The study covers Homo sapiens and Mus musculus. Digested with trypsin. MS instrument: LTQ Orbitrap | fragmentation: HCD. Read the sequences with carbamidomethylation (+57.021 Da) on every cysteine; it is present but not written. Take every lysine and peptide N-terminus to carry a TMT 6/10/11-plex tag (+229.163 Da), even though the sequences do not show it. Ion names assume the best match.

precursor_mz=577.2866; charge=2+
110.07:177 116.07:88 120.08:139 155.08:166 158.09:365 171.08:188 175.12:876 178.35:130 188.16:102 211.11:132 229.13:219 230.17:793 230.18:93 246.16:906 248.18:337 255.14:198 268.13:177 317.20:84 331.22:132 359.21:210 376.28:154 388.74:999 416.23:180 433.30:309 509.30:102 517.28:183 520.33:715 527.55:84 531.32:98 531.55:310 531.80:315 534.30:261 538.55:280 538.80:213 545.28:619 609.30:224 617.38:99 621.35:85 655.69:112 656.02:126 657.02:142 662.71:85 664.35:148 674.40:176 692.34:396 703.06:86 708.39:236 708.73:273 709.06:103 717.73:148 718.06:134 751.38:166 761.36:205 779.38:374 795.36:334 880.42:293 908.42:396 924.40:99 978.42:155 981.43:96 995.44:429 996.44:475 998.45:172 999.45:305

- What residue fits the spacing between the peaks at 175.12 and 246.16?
  The two peaks differ by 71.04; this matches alanine (A), residue mass 71.04.

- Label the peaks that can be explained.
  [(175.12, "y1"), (246.16, "y2"), (609.30, "y5"), (795.36, "y7"), (359.21, "b1"), (416.23, "b2"), (545.28, "b3"), (692.34, "b4"), (779.38, "b5"), (908.42, "b6"), (158.09, "y1-NH3"), (229.13, "y2-NH3"), (761.36, "b5-H2O"), (331.22, "a1"), (517.28, "a3"), (664.35, "a4"), (751.38, "a5"), (880.42, "a6"), (120.08, "imm(F)"), (230.17, "whole tag")]

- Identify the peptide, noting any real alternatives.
  EGEFSEAR
Est. probability: 99%